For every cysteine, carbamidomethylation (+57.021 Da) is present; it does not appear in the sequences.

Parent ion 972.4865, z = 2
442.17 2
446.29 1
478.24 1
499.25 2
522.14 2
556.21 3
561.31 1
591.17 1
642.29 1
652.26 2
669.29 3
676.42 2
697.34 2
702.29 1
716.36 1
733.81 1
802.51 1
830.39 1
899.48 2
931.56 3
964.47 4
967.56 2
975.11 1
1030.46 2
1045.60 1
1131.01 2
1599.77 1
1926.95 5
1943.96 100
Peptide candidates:
1. NYYDLTEDQKIDVLSK | 0.90
Bonds covered: 5 of 15
Measured neutral mass: 1942.958 Da
Identified fragments:
446.29 y4
802.51 y7
1045.60 y9
556.21 b4
669.29 b5
652.26 b5-NH3
1943.96 parent

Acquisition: Biological source: Flavobacterium johnsoniae. Experimental condition: medium: CYE medium. Digestion: trypsin. Spectra were acquired on timsTOF Pro.